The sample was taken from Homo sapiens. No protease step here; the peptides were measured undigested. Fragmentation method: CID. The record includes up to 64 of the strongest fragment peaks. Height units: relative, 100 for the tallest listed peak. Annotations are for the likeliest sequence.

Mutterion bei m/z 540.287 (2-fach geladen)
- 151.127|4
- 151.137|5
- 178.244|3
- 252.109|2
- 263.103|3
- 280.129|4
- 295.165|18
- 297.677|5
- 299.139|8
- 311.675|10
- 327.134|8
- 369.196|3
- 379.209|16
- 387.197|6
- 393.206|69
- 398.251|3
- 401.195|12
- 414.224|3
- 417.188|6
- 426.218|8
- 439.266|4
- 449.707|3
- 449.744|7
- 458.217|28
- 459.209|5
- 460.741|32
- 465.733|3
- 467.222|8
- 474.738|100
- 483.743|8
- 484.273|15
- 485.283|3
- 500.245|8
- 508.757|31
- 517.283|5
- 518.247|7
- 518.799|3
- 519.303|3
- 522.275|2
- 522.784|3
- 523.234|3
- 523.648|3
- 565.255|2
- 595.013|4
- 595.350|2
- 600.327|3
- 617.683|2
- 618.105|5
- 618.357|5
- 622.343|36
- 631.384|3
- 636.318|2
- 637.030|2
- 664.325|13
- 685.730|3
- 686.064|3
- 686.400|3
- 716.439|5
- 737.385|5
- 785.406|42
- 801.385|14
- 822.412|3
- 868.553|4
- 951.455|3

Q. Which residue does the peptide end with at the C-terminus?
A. Leucine or isoleucine (L/I).

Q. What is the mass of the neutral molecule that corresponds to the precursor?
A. The value is 1078.559 Da, the product of (m/z − 1.00728) and 2.

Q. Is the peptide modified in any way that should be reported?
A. None.

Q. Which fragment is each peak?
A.
295.165 → y2 +YI
398.251 → b4
485.283 → b5 +S
622.343 → b6 +H
311.675 → b6²⁺
785.406 → b7 +Y
393.206 → b7²⁺
474.738 → b8²⁺ +Y
465.733 → b8-H2O²⁺
299.139 → YY-CO internal
327.134 → YY internal

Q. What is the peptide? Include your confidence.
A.
  GRIASHYYI	95%
Probable second peptide in the scan: GRM(+15.99)GFVHNF (2+), giving y2 280.129, y3 417.188, b5 565.255, b6 664.325, b7 801.385